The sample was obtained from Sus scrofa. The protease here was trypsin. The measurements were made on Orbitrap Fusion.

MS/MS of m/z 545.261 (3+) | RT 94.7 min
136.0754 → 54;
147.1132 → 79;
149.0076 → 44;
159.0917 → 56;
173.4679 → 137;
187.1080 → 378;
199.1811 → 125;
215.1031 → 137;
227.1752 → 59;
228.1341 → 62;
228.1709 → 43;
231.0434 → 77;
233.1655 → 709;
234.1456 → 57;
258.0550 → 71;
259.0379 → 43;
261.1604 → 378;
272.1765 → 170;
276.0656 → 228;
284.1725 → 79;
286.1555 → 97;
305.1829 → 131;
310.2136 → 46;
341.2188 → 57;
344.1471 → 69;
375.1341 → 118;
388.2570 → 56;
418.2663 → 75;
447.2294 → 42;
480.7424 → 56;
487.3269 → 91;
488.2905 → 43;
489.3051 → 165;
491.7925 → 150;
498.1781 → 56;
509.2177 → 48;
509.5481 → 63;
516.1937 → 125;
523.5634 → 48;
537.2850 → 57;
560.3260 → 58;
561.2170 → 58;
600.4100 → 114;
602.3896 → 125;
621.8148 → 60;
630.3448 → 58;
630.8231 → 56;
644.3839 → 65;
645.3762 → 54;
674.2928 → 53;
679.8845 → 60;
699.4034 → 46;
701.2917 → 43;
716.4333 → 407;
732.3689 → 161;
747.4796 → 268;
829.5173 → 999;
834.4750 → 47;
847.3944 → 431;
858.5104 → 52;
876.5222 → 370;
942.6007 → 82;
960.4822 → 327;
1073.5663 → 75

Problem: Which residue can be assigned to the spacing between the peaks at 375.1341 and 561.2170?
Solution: It works out to 186.0829, which fits tryptophan (W) (residue mass 186.0793).

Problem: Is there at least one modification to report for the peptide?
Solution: Yes. On the peptide: carboxymethylation on C1.

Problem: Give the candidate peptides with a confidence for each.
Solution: C(+58.01)NVWILDGDLYHK (near certain, 99%)

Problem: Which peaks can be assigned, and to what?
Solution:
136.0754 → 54 immonium Y;
147.1132 → 79 y1;
149.0076 → 44 ?;
159.0917 → 56 immonium W;
173.4679 → 137 ?;
187.1080 → 378 ?;
199.1811 → 125 ?;
215.1031 → 137 ?;
227.1752 → 59 ?;
228.1341 → 62 ?;
228.1709 → 43 ?;
231.0434 → 77 ?;
233.1655 → 709 ?;
234.1456 → 57 ?;
258.0550 → 71 b2-H2O;
259.0379 → 43 b2-NH3;
261.1604 → 378 ?;
272.1765 → 170 ?;
276.0656 → 228 b2;
284.1725 → 79 y2;
286.1555 → 97 ?;
305.1829 → 131 ?;
310.2136 → 46 ?;
341.2188 → 57 ?;
344.1471 → 69 ?;
375.1341 → 118 b3;
388.2570 → 56 ?;
418.2663 → 75 ?;
447.2294 → 42 ?;
480.7424 → 56 y8++;
487.3269 → 91 ?;
488.2905 → 43 ?;
489.3051 → 165 ?;
491.7925 → 150 ?;
498.1781 → 56 ?;
509.2177 → 48 ?;
509.5481 → 63 ?;
516.1937 → 125 ?;
523.5634 → 48 ?;
537.2850 → 57 y9++;
560.3260 → 58 y4;
561.2170 → 58 b4;
600.4100 → 114 ?;
602.3896 → 125 ?;
621.8148 → 60 y10-NH3++;
630.3448 → 58 ?;
630.8231 → 56 ?;
644.3839 → 65 ?;
645.3762 → 54 ?;
674.2928 → 53 b5;
679.8845 → 60 ?;
699.4034 → 46 ?;
701.2917 → 43 ?;
716.4333 → 407 ?;
732.3689 → 161 y6;
747.4796 → 268 ?;
829.5173 → 999 ?;
834.4750 → 47 ?;
847.3944 → 431 y7;
858.5104 → 52 ?;
876.5222 → 370 ?;
942.6007 → 82 ?;
960.4822 → 327 y8;
1073.5663 → 75 y9
Apparently also in the isolation window: FLLNLAIASK, charge 2, m/z 545.34; its peaks: y2 234.1456, b2 261.1604, y3 305.1829, y4 418.2663, b4 488.2905, y5 489.3051, y6 602.3896, y7 716.4333, y8 829.5173, y9 942.6007